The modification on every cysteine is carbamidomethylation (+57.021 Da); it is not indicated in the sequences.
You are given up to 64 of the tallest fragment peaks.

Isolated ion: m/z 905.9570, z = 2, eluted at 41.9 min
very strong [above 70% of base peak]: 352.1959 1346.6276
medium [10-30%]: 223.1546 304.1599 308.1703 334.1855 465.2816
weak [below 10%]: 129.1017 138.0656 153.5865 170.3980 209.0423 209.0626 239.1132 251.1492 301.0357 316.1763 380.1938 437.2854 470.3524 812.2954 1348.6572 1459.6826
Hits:
1) ITHIPTGVVVSCQDER	60%
Measured neutral mass: 1809.899 Da
Labelled peaks: 223.1546 -> internal-HI-CO; 239.1132 -> internal-TH; 251.1492 -> internal-HI; 304.1599 -> y2; 334.1855 -> b3-H2O; 352.1959 -> b3; 437.2854 -> a4; 465.2816 -> b4; 1346.6276 -> y12

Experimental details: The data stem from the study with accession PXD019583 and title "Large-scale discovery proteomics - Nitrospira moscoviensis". Source species: Nitrospira moscoviensis. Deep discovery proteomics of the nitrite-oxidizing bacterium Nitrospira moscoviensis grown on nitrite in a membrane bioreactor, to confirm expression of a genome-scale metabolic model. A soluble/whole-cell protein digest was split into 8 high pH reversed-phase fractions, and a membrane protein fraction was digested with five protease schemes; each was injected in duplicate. Digestion: trypsin. Acquired on Q Exactive.